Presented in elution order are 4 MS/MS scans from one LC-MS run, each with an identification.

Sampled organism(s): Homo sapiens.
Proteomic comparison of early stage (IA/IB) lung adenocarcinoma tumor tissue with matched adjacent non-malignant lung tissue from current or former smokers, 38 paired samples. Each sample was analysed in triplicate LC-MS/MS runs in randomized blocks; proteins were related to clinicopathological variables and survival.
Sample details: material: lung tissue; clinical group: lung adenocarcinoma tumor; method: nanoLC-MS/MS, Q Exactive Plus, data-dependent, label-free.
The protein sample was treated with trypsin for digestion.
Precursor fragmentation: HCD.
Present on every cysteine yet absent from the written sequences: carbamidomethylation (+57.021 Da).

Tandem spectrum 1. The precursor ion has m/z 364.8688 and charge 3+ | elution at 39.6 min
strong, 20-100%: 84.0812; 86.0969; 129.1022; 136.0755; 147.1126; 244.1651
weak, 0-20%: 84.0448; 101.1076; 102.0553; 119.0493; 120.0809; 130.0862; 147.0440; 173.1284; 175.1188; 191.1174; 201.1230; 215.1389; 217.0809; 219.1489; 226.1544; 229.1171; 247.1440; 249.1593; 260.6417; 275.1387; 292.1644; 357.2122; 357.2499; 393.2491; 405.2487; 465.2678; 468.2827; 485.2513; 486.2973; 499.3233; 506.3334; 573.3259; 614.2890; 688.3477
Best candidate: YKLN[Deamidated]SELPK
Probability: 0.99
Matched intensity: 81%; Backbone bonds with an ion: 7 of 8
Peak annotations: 84.0448 -> imm E-H2O; 84.0812 -> imm K-NH3; 86.0969 -> imm L/I; 101.1076 -> imm K; 102.0553 -> imm E; 129.1022 -> y1-H2O+; 130.0862 -> y1-NH3+; 136.0755 -> imm Y; 147.1126 -> y1+; 201.1230 -> int(LN[Deamidated]-CO); 217.0809 -> int(SE); 226.1544 -> y2-H2O+; 229.1171 -> int(LN[Deamidated]); 244.1651 -> y2+; 260.6417 -> b4++; 275.1387 -> b2-NH3+; 292.1644 -> b2+; 357.2122 -> int(KLN[Deamidated]); 357.2499 -> y3+; 405.2487 -> b3+; 465.2678 -> y8++; 468.2827 -> y4-H2O+; 573.3259 -> y5+; 688.3477 -> y6+

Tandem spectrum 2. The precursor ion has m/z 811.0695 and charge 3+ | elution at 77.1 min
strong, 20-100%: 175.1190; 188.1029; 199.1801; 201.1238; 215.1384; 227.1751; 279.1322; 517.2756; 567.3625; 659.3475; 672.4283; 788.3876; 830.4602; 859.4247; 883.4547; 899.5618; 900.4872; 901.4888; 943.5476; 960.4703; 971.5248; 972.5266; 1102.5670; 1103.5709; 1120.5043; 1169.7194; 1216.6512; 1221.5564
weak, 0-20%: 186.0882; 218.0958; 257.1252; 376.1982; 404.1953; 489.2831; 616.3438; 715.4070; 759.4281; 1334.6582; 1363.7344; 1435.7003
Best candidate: IIISPEEN[Deamidated]VTLTCTAENQLER
Probability: 0.95
Matched intensity: 32%; Backbone bonds with an ion: 9 of 20
Peak annotations: 175.1190 -> y1+; 199.1801 -> a2+; 227.1751 -> b2+; 659.3475 -> y5+; 788.3876 -> y6+; 859.4247 -> y7+; 960.4703 -> y8+; 1120.5043 -> y9+; 1221.5564 -> y10+; 1435.7003 -> y12+

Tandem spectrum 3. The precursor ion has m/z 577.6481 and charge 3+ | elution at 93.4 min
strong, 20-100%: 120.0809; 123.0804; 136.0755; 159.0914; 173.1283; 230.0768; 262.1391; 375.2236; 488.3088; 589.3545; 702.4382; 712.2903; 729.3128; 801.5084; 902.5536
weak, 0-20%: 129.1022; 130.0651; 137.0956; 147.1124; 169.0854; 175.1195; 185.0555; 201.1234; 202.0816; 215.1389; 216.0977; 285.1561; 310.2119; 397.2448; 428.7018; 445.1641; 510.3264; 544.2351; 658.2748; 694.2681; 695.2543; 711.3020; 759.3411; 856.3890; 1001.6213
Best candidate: DNSQVNAVTVLTLLDK picked at isotope +1
Probability: 0.90
Matched intensity: 71%; Backbone bonds with an ion: 13 of 15
Peak annotations: 129.1022 -> y1-H2O+; 147.1124 -> y1+; 173.1283 -> int(VT-CO); 201.1234 -> int(VT); 202.0816 -> a2+; 215.1389 -> int(LT); 216.0977 -> int(SQ); 230.0768 -> b2+; 262.1391 -> y2+; 285.1561 -> int(VNA); 375.2236 -> y3+; 445.1641 -> b4+; 488.3088 -> y4+; 544.2351 -> b5+; 589.3545 -> y5+; 658.2748 -> b6+; 702.4382 -> y6+; 711.3020 -> b7-H2O+; 712.2903 -> b7-NH3+; 729.3128 -> b7+; 801.5084 -> y7+; 902.5536 -> y8+; 1001.6213 -> y9+

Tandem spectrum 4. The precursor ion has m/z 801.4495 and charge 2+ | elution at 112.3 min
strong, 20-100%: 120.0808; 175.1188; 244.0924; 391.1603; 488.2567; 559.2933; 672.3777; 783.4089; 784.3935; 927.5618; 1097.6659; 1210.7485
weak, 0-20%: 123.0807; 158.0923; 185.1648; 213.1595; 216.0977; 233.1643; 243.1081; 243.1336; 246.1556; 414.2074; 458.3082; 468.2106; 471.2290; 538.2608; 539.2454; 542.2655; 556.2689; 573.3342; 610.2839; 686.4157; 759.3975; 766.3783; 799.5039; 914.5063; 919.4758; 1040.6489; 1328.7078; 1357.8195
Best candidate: NEFIGLQLLDVLAR picked at isotope +1
Probability: 0.90
Matched intensity: 56%; Backbone bonds with an ion: 11 of 13
Peak annotations: 120.0808 -> imm F; 158.0923 -> y1-NH3+; 175.1188 -> y1+; 185.1648 -> int(VL-CO); 213.1595 -> int(VL); 216.0977 -> a2+; 244.0924 -> b2+; 246.1556 -> y2+; 391.1603 -> b3+; 458.3082 -> y4+; 573.3342 -> y5+; 686.4157 -> y6+; 784.3935 -> b7-H2O+; 799.5039 -> y7+; 927.5618 -> y8+; 1040.6489 -> y9+; 1097.6659 -> y10+; 1210.7485 -> y11+; 1357.8195 -> y12+